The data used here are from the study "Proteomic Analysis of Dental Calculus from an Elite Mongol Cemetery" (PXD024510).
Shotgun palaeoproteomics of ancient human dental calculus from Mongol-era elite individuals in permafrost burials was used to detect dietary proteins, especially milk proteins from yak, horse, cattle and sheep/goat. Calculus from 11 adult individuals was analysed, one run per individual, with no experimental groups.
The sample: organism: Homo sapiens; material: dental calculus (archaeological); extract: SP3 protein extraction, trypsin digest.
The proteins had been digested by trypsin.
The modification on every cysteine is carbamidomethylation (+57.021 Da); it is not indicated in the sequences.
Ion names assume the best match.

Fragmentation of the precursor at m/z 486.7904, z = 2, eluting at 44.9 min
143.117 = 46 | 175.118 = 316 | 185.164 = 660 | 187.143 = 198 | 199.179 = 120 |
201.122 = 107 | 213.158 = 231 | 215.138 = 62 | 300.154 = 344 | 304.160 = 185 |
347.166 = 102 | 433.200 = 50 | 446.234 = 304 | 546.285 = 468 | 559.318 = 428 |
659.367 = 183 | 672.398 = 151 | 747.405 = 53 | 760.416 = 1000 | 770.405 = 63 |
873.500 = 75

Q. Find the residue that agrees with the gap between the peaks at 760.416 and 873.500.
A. The gap is 113.084, which matches leucine or isoleucine (L/I), residue mass 113.084.

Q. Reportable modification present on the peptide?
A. No, none.

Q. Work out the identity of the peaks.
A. y1 (175.118), a2 (185.164), int. LT-CO (187.143), b2 (213.158), int. LT (215.138), y2 (304.160), y3 (433.200), y4 (546.285), y5 (659.367), y6 (760.416), y7 (873.500)

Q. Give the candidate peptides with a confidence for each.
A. VLTILEER
Confidence: almost certain

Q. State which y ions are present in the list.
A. y1, y2, y3, y4, y5, y6 and y7.

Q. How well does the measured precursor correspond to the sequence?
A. theoretical_mz=486.7898; error=+1.1 ppm.